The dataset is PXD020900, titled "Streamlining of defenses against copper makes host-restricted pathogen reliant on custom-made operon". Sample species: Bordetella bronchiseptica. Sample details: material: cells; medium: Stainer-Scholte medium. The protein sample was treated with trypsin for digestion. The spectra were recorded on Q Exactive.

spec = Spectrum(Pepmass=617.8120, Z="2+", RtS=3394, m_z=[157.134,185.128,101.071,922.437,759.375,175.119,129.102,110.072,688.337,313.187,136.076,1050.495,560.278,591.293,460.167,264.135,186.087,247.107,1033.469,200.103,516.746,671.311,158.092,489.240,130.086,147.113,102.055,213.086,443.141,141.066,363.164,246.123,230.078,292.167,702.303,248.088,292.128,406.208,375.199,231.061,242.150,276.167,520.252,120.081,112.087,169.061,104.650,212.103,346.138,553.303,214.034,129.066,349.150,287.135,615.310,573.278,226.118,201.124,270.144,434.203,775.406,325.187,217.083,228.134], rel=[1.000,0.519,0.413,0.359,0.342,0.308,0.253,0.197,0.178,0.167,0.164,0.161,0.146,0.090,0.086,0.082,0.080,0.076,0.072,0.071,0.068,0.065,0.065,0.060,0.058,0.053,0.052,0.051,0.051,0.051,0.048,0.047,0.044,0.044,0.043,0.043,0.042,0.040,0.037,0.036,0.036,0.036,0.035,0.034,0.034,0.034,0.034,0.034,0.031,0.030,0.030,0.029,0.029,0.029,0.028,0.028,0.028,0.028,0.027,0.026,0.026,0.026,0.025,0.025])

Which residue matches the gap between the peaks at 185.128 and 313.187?
The observed gap, 128.059, agrees with the residue mass of glutamine (Q), 128.059.

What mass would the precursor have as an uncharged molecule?
Taking the proton mass 1.00728 off the m/z and then multiplying by 2 gives 1233.609 Da.

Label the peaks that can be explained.
157.134 -> a2, 185.128 -> b2, 101.071 -> Q immonium, 922.437 -> y8, 759.375 -> y7, 175.119 -> y1, 688.337 -> y6, 313.187 -> b3, 136.076 -> Y immonium, 1050.495 -> y9, 560.278 -> y5, 264.135 -> internal-QY-CO, 186.087 -> internal-AN, 1033.469 -> y9-NH3, 200.103 -> internal-AQ, 516.746 -> y9-H2O²⁺, 671.311 -> y6-NH3, 158.092 -> y1-NH3, 489.240 -> y4, 102.055 -> E immonium, 363.164 -> internal-QYA, 292.128 -> internal-QY, 375.199 -> y3, 242.150 -> internal-IQ, 112.087 -> R-NH3 immonium, 287.135 -> y2-NH3, 434.203 -> internal-YAQA

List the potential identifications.
AIQYAQANAER [very high, 99%]

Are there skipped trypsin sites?
The peptide contains none.